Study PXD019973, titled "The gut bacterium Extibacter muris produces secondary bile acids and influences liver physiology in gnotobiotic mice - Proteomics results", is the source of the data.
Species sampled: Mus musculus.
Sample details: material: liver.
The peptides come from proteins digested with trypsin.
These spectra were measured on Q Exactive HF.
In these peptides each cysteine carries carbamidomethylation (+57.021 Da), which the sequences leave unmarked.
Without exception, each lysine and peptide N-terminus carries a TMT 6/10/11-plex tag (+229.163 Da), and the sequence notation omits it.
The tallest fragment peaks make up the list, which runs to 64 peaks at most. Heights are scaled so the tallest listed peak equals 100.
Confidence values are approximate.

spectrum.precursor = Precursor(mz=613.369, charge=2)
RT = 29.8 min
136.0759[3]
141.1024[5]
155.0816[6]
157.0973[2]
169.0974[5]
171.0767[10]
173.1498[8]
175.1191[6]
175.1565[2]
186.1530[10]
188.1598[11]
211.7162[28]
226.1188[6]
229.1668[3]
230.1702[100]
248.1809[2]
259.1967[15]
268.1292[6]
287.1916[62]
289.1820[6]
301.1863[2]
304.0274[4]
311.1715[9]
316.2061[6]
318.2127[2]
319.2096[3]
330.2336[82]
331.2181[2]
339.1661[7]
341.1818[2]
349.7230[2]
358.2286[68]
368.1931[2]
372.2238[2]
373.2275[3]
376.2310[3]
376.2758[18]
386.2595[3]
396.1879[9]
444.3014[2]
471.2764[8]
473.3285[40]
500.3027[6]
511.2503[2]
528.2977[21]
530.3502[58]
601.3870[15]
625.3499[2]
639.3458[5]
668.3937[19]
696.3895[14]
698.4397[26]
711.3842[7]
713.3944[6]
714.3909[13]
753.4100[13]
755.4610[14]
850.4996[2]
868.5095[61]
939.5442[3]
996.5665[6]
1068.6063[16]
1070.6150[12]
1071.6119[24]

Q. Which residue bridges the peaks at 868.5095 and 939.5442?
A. Subtraction gives 71.0347, which matches the residue mass of alanine (A) (71.0371).

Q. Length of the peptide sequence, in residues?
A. It has 9 residues.

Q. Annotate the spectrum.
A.
- y1+ +K, 376.2758
- y2+ +P, 473.3285
- y3+ +G, 530.3502
- y7+, 868.5095
- y8+ +A, 939.5442
- b1+ +G, 287.1916
- b2+ +A, 358.2286
- b6+, 696.3895
- b7+ +G, 753.4100
- y7-H2O+, 850.4996
- a1+, 259.1967
- a2+, 330.2336
- a6+, 668.3937
- AP-CO internal, 141.1024
- PG internal, 155.0816
- AP internal, 169.0974
- APG internal, 226.1188
- PGSP internal, 339.1661
- PGSPG internal, 396.1879
- tag ion, 230.1702

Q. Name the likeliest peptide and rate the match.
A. GAPGSPGPK
P(correct): 98%
Competing matches: nothing close

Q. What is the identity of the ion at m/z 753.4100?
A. m/z: 753.4100 | Ion: b7+ | Description: the first 7 residues (GAPGSPG), charge 1+

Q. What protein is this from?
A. Collagen alpha-1(XXIV) chain (Col24a1, Q30D77), residues 934 to 942.

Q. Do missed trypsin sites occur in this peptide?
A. Zero missed sites.